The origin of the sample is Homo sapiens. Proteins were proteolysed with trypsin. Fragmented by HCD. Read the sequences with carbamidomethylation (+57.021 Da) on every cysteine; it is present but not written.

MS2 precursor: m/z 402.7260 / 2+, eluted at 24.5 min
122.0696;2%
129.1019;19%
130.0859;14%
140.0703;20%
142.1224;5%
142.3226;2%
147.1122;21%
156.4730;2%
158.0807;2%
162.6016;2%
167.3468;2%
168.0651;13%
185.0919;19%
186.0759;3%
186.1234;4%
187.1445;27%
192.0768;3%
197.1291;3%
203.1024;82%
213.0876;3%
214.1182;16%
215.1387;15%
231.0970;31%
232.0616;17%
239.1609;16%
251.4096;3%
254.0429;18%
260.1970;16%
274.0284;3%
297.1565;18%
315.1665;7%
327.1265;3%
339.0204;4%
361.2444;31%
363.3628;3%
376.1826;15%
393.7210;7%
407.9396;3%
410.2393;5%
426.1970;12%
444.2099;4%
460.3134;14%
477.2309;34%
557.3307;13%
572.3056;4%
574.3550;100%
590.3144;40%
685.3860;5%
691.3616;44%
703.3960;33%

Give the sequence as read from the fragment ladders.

The precursor has m/z 402.7260 and charge 2+, which gives a neutral mass of 803.437 Da.

Take water plus a proton (19.018) as the start and read the y series from the C-terminus:
y1 147.1122: +128.0944 = K
y2 260.1970: +113.0848 = L/I
y3 361.2444: +101.0474 = T
y4 460.3134: +99.0690 = V
y5 574.3550: +114.0416 = N
y6 703.3960: +129.0410 = E
How far from the last y ion to MH+? 101.05 = T

b series, read from the N-terminus, starting from a proton (1.007):
b2 231.0970: +230.0897 = a gap that may be E + T, or M + V (this step gives no order)
b4 444.2099: +213.1129 = a gap that may be G + R, or N + V (this step gives no order)
From the end of the b ladder to the whole peptide (MH+, less water): 342.22 = a gap, left open

It matches TENVTLK, which is 803.439 Da by calculation. These steps cannot tell L from I.

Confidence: 99%
Fragment annotation: [(129.1019, "y1-H2O"), (130.0859, "y1-NH3"), (147.1122, "y1"), (186.1234, "internal NV-CO"), (187.1445, "internal TL-CO"), (197.1291, "internal TL-H2O"), (203.1024, "a2"), (213.0876, "b2-H2O"), (214.1182, "internal NV"), (215.1387, "internal TL"), (231.0970, "b2"), (260.1970, "y2"), (297.1565, "internal NVT-H2O"), (315.1665, "internal NVT"), (327.1265, "b3-H2O"), (361.2444, "y3"), (393.7210, "parent-H2O++"), (426.1970, "b4-H2O"), (444.2099, "b4"), (460.3134, "y4"), (557.3307, "y5-NH3"), (574.3550, "y5"), (685.3860, "y6-H2O"), (703.3960, "y6")]